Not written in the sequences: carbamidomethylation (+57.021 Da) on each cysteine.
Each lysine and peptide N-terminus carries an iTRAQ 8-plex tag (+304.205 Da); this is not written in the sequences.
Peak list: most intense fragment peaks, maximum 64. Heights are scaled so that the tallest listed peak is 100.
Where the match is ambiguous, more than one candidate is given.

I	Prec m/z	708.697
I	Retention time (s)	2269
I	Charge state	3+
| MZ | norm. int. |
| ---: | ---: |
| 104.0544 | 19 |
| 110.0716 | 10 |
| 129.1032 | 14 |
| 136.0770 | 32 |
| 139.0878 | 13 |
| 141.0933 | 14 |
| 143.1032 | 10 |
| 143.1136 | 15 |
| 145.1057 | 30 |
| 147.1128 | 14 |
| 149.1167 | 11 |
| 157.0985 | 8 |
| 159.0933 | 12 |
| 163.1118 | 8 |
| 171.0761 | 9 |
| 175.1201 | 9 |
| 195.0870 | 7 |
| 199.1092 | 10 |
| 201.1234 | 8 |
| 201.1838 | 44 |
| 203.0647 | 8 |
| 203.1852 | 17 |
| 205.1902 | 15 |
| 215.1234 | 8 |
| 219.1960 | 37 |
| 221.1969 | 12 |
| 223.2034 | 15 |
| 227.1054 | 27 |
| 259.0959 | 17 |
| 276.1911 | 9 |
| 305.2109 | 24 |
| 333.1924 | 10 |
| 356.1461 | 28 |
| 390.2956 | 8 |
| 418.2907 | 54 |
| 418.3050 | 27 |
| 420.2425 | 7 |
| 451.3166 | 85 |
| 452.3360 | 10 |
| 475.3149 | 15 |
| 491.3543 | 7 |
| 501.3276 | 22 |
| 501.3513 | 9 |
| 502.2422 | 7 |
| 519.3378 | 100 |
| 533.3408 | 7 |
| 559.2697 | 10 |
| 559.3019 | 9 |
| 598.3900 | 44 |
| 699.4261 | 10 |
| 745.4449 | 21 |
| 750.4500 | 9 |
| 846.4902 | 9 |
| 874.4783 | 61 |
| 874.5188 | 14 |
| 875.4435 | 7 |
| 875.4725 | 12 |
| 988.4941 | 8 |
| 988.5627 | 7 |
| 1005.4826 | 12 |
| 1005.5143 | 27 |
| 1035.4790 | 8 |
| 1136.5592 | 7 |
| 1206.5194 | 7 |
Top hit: LTPEEMMDSSTFK (confidence 0.99)
Modifications: only the fixed ones
Bond coverage: 9 of 12
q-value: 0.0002
Precursor neutral mass: 2123.069 Da
Order taken from the database: P3-E4, D8-S10
Peak labels: 104.0544 -> Imm-M, 203.0647 -> internal DS, 305.2109 -> whole tag, 356.1461 -> internal PEE, 390.2956 -> a1, 418.2907 -> b1, 451.3166 -> y1, 491.3543 -> a2, 501.3276 -> b2-18, 519.3378 -> b2, 598.3900 -> y2, 699.4261 -> y3, 745.4449 -> b4, 874.4783 -> b5, 1005.5143 -> b6, 1136.5592 -> b7

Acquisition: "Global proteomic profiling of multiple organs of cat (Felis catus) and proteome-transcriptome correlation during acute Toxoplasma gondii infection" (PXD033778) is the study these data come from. The specimen is from Felis catus. Experimental condition: time: 7 days post-infection. Protease used: trypsin. Spectra from TripleTOF 5600.